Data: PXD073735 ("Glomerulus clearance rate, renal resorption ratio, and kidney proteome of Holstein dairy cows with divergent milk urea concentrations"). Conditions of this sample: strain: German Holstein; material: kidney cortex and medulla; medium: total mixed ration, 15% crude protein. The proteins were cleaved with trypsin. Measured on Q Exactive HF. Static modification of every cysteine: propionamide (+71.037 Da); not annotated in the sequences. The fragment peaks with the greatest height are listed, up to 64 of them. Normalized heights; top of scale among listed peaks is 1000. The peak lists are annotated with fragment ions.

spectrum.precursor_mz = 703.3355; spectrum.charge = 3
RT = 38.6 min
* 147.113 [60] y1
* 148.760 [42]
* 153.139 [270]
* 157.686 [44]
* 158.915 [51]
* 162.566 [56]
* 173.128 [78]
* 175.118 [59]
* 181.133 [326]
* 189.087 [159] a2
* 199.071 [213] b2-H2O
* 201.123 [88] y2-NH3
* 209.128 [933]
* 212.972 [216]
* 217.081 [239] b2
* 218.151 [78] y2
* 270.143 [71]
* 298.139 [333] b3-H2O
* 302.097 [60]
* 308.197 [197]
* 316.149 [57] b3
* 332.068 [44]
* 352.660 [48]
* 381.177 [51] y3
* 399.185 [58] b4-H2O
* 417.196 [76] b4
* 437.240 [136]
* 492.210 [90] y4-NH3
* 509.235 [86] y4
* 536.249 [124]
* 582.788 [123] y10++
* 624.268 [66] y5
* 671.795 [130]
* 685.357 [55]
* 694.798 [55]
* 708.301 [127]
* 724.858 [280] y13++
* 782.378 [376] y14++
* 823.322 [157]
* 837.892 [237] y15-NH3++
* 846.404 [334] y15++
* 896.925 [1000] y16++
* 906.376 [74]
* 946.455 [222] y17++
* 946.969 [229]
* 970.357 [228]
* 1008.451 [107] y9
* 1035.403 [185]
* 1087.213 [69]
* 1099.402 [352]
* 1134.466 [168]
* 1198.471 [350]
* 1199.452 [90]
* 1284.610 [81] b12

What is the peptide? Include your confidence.
DTVTQDNGIRPSSLDQM(diox)AK
Assignment confidence: 0.90
Other candidates: nothing close

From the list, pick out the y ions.
y1, y2, y3, y4, y5, y9, y10, y13, y14, y15, y16 and y17.

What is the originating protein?
Trifunctional enzyme subunit beta, mitochondrial (HADHB, O46629), residues 274 to 292.

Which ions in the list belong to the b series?
b2, b3, b4 and b12.

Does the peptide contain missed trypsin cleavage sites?
It has none.